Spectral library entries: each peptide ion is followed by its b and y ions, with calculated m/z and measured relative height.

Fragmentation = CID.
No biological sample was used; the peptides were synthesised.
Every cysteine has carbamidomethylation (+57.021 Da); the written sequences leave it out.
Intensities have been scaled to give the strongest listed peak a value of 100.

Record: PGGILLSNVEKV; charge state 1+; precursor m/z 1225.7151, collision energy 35
[375.224, 1] <y3>
[438.271, 12] <b5>
[551.355, 12] <b6>
[588.335, 6] <y5>
[638.387, 9] <b7>
[675.367, 21] <y6>
[752.430, 16] <b8>
[788.451, 16] <y7>
[851.499, 59] <b9>
[901.535, 19] <y8>
[980.541, 46] <b10>
[1014.619, 3] <y9>
[1071.641, 13] <y10>
[1108.636, 100] <b11>
[1128.662, 7] <y11>

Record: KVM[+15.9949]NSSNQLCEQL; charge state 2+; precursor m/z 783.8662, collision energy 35
[228.171, 1] <b2>
[260.160, 5] <y2>
[375.206, 5] <b3>
[389.182, 5] <b7 2+>
[389.203, 5] <y3>
[489.249, 4] <b4>
[509.753, 1] <b9 2+>
[549.234, 38] <y4>
[576.281, 9] <b5>
[589.768, 6] <b10 2+>
[654.290, 19] <b11 2+>
[662.318, 36] <y5>
[663.313, 20] <b6>
[718.319, 100] <b12 2+>
[777.356, 3] <b7>
[790.376, 1] <y6>
[904.419, 7] <y7>
[905.415, 36] <b8>
[991.451, 8] <y8>
[1018.499, 77] <b9>
[1078.483, 6] <y9>
[1178.529, 43] <b10>
[1192.526, 9] <y10>
[1307.572, 30] <b11>
[1339.562, 6] <y11>

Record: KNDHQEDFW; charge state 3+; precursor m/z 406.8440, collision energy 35
[205.097, 11] <y1>
[243.145, 1] <b2>
[248.119, 1] <b4 2+>
[312.148, 1] <b5 2+>
[352.166, 1] <y2>
[358.172, 1] <b3>
[376.670, 1] <b6 2+>
[431.180, 1] <y6 2+>
[434.183, 8] <b7 2+>
[467.193, 1] <y3>
[495.231, 1] <b4>
[507.717, 100] <b8 2+>
[545.715, 4] <y8 2+>
[596.235, 1] <y4>
[623.290, 1] <b5>
[724.294, 1] <y5>
[752.332, 1] <b6>
[867.359, 1] <b7>

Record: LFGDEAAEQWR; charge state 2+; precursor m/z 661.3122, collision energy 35
[261.160, 15] <b2>
[318.181, 3] <b3>
[345.172, 1] <y5 2+>
[361.198, 21] <y2>
[433.208, 12] <b4>
[445.212, 1] <y7 2+>
[489.257, 29] <y3>
[502.725, 2] <y8 2+>
[531.236, 6] <y9 2+>
[562.251, 11] <b5>
[604.770, 31] <y10 2+>
[618.299, 44] <y4>
[633.288, 16] <b6>
[689.337, 58] <y5>
[704.325, 13] <b7>
[760.374, 52] <y6>
[833.368, 12] <b8>
[889.416, 29] <y7>
[961.426, 13] <b9>
[1004.443, 10] <y8>
[1061.465, 100] <y9>
[1147.505, 9] <b10>
[1208.533, 3] <y10>

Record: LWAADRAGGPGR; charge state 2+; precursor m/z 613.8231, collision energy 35
[175.119, 2] <y1>
[232.140, 1] <y2>
[300.171, 20] <b2>
[329.193, 12] <y3>
[335.691, 100] <y7 2+>
[371.208, 10] <b3>
[386.215, 8] <y4>
[392.709, 2] <b7 2+>
[421.219, 2] <b8 2+>
[428.723, 7] <y9 2+>
[442.245, 2] <b4>
[443.236, 15] <y5>
[449.730, 6] <b9 2+>
[464.241, 10] <y10 2+>
[498.257, 14] <b10 2+>
[514.273, 33] <y6>
[557.272, 21] <b5>
[557.281, 21] <y11 2+>
[670.374, 15] <y7>
[713.373, 13] <b6>
[784.410, 6] <b7>
[785.401, 5] <y8>
[841.432, 7] <b8>
[856.438, 3] <y9>
[898.453, 11] <b9>
[927.476, 5] <y10>
[995.506, 1] <b10>
[1052.527, 13] <b11>
[1113.555, 1] <y11>

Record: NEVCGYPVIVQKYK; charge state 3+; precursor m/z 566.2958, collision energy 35
[244.093, 12] <b2>
[310.176, 1] <y2>
[333.203, 1] <y5 2+>
[343.161, 9] <b3>
[389.745, 1] <y6 2+>
[438.271, 1] <y3>
[439.279, 1] <y7 2+>
[487.805, 2] <y8 2+>
[503.192, 2] <b4>
[560.213, 5] <b5>
[566.330, 1] <y4>
[597.848, 13] <y10 2+>
[665.398, 1] <y5>
[677.863, 60] <y11 2+>
[694.356, 1] <b12 2+>
[723.277, 1] <b6>
[727.397, 100] <y12 2+>
[775.887, 3] <b13 2+>
[778.482, 2] <y6>
[791.919, 2] <y13 2+>
[820.329, 1] <b7>
[877.551, 1] <y7>
[919.398, 1] <b8>
[974.603, 1] <y8>
[1032.482, 1] <b9>
[1131.550, 1] <b10>
[1194.688, 1] <y10>
[1259.609, 1] <b11>

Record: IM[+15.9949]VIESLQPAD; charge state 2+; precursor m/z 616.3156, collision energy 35
[205.082, 1] <y2>
[261.127, 1] <b2>
[302.135, 58] <y3>
[360.195, 4] <b3>
[430.193, 14] <y4>
[473.279, 8] <b4>
[543.277, 4] <y5>
[602.322, 26] <b5>
[630.309, 19] <y6>
[689.354, 3] <b6>
[759.352, 6] <y7>
[802.438, 18] <b7>
[872.436, 3] <y8>
[930.496, 100] <b8>
[971.504, 1] <y9>
[1027.549, 1] <b9>
[1098.586, 1] <b10>
[1118.540, 1] <y10>

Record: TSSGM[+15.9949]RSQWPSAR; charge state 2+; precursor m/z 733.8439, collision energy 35
[246.156, 6] <y2>
[276.119, 3] <b3>
[333.140, 4] <b4>
[333.188, 4] <y3>
[362.158, 2] <b7 2+>
[416.209, 4] <y7 2+>
[426.187, 4] <b8 2+>
[430.241, 100] <y4>
[480.176, 5] <b5>
[494.260, 14] <y8 2+>
[519.227, 10] <b9 2+>
[567.753, 9] <b10 2+>
[567.777, 9] <y9 2+>
[596.288, 13] <y10 2+>
[611.269, 8] <b11 2+>
[616.320, 41] <y5>
[636.277, 21] <b6>
[639.804, 23] <y11 2+>
[646.788, 17] <b12 2+>
[683.320, 18] <y12 2+>
[723.309, 9] <b7>
[744.379, 15] <y6>
[831.411, 64] <y7>
[851.368, 23] <b8>
[987.512, 1] <y8>
[1037.447, 91] <b9>
[1134.500, 3] <b10>
[1134.547, 3] <y9>
[1191.569, 8] <y10>
[1221.532, 5] <b11>
[1278.601, 1] <y11>
[1292.569, 43] <b12>

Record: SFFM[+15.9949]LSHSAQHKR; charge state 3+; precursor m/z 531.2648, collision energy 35
[152.111, 1] <y2 2+>
[175.119, 8] <y1>
[220.640, 1] <y3 2+>
[235.108, 8] <b2>
[303.214, 3] <y2>
[320.188, 1] <y5 2+>
[363.704, 6] <y6 2+>
[382.176, 3] <b3>
[432.233, 8] <y7 2+>
[440.273, 7] <y3>
[475.749, 11] <y8 2+>
[477.213, 3] <b8 2+>
[512.732, 37] <b9 2+>
[568.331, 5] <y4>
[576.761, 3] <b10 2+>
[605.809, 20] <y10 2+>
[639.369, 2] <y5>
[642.296, 8] <b5>
[645.290, 2] <b11 2+>
[679.343, 100] <y11 2+>
[709.338, 9] <b12 2+>
[726.401, 3] <y6>
[729.328, 1] <b6>
[863.459, 1] <y7>
[866.387, 1] <b7>
[950.492, 1] <y8>
[953.419, 1] <b8>
[1024.456, 1] <b9>
[1152.514, 1] <b10>
[1210.611, 1] <y10>
[1289.573, 1] <b11>

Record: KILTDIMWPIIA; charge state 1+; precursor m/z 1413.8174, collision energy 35
[413.276, 1] <y4>
[456.318, 1] <b4>
[571.345, 2] <b5>
[599.355, 2] <y5>
[684.429, 6] <b6>
[730.396, 1] <y6>
[815.470, 11] <b7>
[843.480, 1] <y7>
[958.507, 1] <y8>
[1001.549, 100] <b8>
[1059.554, 1] <y9>
[1098.602, 5] <b9>
[1172.638, 1] <y10>
[1211.686, 24] <b10>
[1285.722, 1] <y11>
[1324.770, 75] <b11>

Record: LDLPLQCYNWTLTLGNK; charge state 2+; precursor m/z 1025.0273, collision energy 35
[318.177, 4] <y3>
[342.202, 1] <b3>
[431.261, 3] <y4>
[439.255, 1] <b4>
[532.309, 10] <y5>
[552.339, 2] <b5>
[605.317, 1] <y10 2+>
[645.393, 8] <y6>
[680.398, 5] <b6>
[685.332, 1] <y11 2+>
[746.441, 9] <y7>
[749.361, 1] <y12 2+>
[805.903, 2] <y13 2+>
[840.428, 5] <b7>
[854.430, 100] <y14 2+>
[910.972, 34] <y15 2+>
[932.520, 10] <y8>
[968.485, 1] <y16 2+>
[1003.492, 7] <b8>
[1046.563, 11] <y9>
[1117.535, 4] <b9>
[1209.626, 14] <y10>
[1303.614, 5] <b10>
[1369.657, 27] <y11>
[1404.662, 6] <b11>
[1497.715, 15] <y12>
[1517.746, 9] <b12>
[1610.800, 1] <y13>
[1618.793, 3] <b13>
[1707.852, 4] <y14>
[1731.877, 6] <b14>
[1788.899, 1] <b15>
[1820.936, 1] <y15>
[1902.942, 1] <b16>

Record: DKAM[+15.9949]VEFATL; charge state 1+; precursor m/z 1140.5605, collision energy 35
[451.255, 1] <y4>
[462.202, 6] <b4>
[561.270, 17] <b5>
[580.298, 2] <y5>
[679.366, 2] <y6>
[690.313, 26] <b6>
[826.401, 13] <y7>
[837.381, 41] <b7>
[897.439, 3] <y8>
[908.418, 100] <b8>
[1009.466, 92] <b9>
[1025.534, 37] <y9>

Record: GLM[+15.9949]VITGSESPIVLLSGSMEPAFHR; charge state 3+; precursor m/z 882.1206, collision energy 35
[312.178, 1] <y2>
[314.172, 1] <y5 2+>
[318.148, 4] <b3>
[378.693, 1] <y6 2+>
[417.217, 7] <b4>
[459.246, 1] <y3>
[487.729, 1] <y8 2+>
[516.240, 1] <y9 2+>
[530.283, 13] <y4>
[530.301, 13] <b5>
[616.298, 1] <y11 2+>
[627.336, 2] <y5>
[631.348, 20] <b6>
[688.370, 5] <b7>
[722.374, 1] <y13 2+>
[756.379, 1] <y6>
[775.402, 6] <b8>
[870.959, 28] <y16 2+>
[887.419, 1] <y7>
[904.444, 3] <b9>
[935.480, 25] <y17 2+>
[974.451, 1] <y8>
[978.996, 23] <y18 2+>
[991.477, 4] <b10>
[1007.507, 91] <y19 2+>
[1058.031, 100] <y20 2+>
[1088.529, 1] <b11>
[1114.573, 28] <y21 2+>
[1118.505, 1] <y10>
[1164.107, 13] <y22 2+>
[1201.613, 1] <b12>
[1231.589, 1] <y11>
[1237.625, 1] <y23 2+>
[1300.682, 1] <b13>
[1413.766, 1] <b14>

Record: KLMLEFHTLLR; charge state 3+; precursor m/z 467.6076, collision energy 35
[175.119, 3] <y1>
[187.117, 1] <b3 2+>
[201.147, 1] <y3 2+>
[242.186, 2] <b2>
[251.671, 1] <y4 2+>
[288.203, 3] <y2>
[308.180, 1] <b5 2+>
[320.200, 10] <y5 2+>
[373.227, 1] <b3>
[381.715, 1] <b6 2+>
[393.735, 42] <y6 2+>
[401.287, 8] <y3>
[450.244, 9] <b7 2+>
[458.256, 5] <y7 2+>
[486.311, 1] <b4>
[500.768, 4] <b8 2+>
[502.335, 31] <y4>
[514.798, 17] <y8 2+>
[557.310, 1] <b9 2+>
[580.318, 69] <y9 2+>
[613.852, 2] <b10 2+>
[615.353, 16] <b5>
[636.860, 100] <y10 2+>
[639.394, 7] <y5>
[762.422, 6] <b6>
[786.462, 6] <y6>
[899.481, 1] <b7>
[915.505, 3] <y7>
[1000.528, 1] <b8>
[1028.589, 2] <y8>
[1159.629, 1] <y9>